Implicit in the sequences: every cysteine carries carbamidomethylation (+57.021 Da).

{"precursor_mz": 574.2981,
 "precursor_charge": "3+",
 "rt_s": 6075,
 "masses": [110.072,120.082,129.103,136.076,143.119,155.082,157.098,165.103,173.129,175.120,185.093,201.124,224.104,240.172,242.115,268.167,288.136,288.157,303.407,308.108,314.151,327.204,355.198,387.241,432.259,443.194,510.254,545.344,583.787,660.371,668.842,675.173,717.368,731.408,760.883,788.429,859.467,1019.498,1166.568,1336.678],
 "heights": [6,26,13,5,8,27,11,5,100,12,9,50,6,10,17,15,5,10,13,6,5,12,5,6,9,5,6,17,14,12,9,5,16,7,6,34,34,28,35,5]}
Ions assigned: 120.08 [immonium F], 155.08 [PG internal], 157.10 [SP-CO internal], 173.13 [a2], 175.12 [y1], 185.09 [SP internal], 201.12 [b2], 224.10 [SPG-H2O internal], 242.12 [SPG internal], 268.17 [PGI internal], 288.16 [b3], 308.11 [FC internal], 355.20 [LSPG internal], 432.26 [y3], 510.25 [y9^2], 545.34 [y4], 583.79 [y10^2], 660.37 [y5], 668.84 [y12^2], 717.37 [y13^2], 731.41 [y6], 760.88 [y14^2], 788.43 [y7], 859.47 [y8], 1019.50 [y9], 1166.57 [y10], 1336.68 [y12]
Best candidate: SLSPGIFCAGADLKER
Reliability: 99%
Modifications: only the fixed ones
Elemental formula: C74H121N21O24S
Matched intensity: 84%
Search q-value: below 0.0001
Organism: Drosophila melanogaster
Observed mass: 1719.872 Da
Residues whose order the peaks leave open: S1-L2, G5-I6, K14-E15

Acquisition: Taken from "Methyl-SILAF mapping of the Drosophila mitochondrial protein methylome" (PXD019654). Sample source (organism): Drosophila melanogaster. The peptides come from proteins digested with trypsin. Acquired with HCD fragmentation.